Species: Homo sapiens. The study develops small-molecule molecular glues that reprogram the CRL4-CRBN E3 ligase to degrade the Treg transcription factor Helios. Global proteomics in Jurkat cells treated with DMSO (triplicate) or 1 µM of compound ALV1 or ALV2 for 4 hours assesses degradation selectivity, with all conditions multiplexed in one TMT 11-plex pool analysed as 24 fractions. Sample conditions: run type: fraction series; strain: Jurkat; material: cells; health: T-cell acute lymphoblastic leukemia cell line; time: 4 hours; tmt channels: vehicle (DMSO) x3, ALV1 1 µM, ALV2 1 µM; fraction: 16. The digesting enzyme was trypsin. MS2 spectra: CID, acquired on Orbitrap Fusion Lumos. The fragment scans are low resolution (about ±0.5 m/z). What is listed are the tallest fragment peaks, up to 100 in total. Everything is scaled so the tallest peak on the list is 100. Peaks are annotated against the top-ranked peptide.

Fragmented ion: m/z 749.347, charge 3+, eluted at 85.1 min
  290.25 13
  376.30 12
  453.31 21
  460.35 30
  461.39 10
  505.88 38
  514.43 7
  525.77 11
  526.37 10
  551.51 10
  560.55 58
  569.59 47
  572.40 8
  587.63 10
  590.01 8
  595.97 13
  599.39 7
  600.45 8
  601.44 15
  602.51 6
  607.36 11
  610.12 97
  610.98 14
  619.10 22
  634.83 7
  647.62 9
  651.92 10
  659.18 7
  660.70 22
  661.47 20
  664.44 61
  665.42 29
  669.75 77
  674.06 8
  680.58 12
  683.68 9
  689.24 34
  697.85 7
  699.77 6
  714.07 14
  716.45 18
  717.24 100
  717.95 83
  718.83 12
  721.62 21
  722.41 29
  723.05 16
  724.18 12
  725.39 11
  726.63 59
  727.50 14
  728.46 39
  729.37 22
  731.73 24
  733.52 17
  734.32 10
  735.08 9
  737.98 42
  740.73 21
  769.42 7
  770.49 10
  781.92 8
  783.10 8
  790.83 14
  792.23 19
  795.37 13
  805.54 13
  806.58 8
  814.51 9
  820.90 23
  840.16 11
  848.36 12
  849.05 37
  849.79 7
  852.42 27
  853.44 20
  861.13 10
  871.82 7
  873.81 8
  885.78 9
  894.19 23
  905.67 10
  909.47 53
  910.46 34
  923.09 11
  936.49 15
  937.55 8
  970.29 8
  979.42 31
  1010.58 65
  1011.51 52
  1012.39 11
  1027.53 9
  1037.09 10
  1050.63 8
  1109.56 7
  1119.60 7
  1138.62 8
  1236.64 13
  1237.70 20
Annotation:
  290.25 y2
  460.35 y4
  461.39 y4 iso1
  505.88 y10++
  514.43 b4
  560.55 b10-H2O++
  569.59 b10++
  590.01 y12-H2O++
  607.36 y5
  610.12 b11-H2O++
  619.10 b11++
  664.44 y6
  665.42 y6 iso1
  669.75 b12++
  697.85 b13++
  721.62 y14++
  726.63 b14++
  792.23 b15++
  795.37 y7
  805.54 b7
  806.58 b7 iso1
  852.42 y8
  894.19 b17++
  909.47 y9
  910.46 y9 iso1
  936.49 b8
  937.55 b8 iso1
  979.42 b19++
  1010.58 y10
  1011.51 y10 iso1
  1027.53 b20-H2O++
  1050.63 b9
  1109.56 y11
  1119.60 b10-H2O
  1236.64 b11
Best match: (+229.16)-LGGGM(+15.99)GSMNSVTGGMGM(+15.99)GLDR
Match confidence: probable, 95%
PTMs: a TMT 6/10/11-plex tag on the N-terminus, oxidation on M5 and oxidation on M17
Explained intensity: 49%
Bonds covered: 13 of 20
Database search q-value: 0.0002
Neutral mass: 2245.019 Da